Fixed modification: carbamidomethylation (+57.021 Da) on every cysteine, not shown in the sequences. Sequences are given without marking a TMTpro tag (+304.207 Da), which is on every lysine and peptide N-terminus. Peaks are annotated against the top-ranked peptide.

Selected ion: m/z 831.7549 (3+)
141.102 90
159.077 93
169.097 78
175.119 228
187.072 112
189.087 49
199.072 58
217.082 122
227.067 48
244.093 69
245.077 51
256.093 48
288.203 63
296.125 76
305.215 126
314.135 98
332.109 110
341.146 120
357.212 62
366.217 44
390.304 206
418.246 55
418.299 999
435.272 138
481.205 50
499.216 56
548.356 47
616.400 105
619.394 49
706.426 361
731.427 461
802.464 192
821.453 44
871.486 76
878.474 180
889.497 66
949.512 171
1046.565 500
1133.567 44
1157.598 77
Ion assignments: 175.119 (y1); 288.203 (y2); 435.272 (y3); 548.356 (y4); 619.394 (y5); 706.426 (y6); 821.453 (y7); 878.474 (y8); 949.512 (y9); 1046.565 (y10); 418.299 (b1); 616.400 (b3); 731.427 (b4); 802.464 (b5); 889.497 (b6); 1133.567 (b8); 418.246 (y3-17); 1157.598 (y11-17); 871.486 (b6-18); 390.304 (a1); 141.102 (internal-PA-28); 159.077 (internal-AS); 169.097 (internal-PA); 187.072 (internal-DA); 189.087 (internal-TD-28); 199.072 (internal-TD-18); 217.082 (internal-TD); 227.067 (internal-ED-18); 244.093 (internal-DQ); 245.077 (internal-ED); 296.125 (internal-PTD-18); 314.135 (internal-PTD); 332.109 (internal-SED); 341.146 (internal-DQP); 499.216 (internal-PAGDSA); 305.215 (cleaved tag)
Top hit: LPTDASEDADQPAGDSAIFLR (99%)
Mods: only the fixed ones | Monoisotopic mass: 2492.2356 Da | Precursor mass error: +2.9 ppm | Intensity explained: 96% | Cleavages seen: 16 of 20 | Source protein: Coiled-coil domain-containing protein 22 (Ccdc22, P86182) | Residues: 108-128 | Organism: Rattus norvegicus | Residues the ladder does not order: P2-T3, E7-D8, A9-Q11

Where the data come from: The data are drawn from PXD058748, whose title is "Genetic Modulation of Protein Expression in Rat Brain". Species: Rattus norvegicus. The proteins underwent trypsin digestion. Acquisition details: instrument Orbitrap Fusion, fragmentation HCD.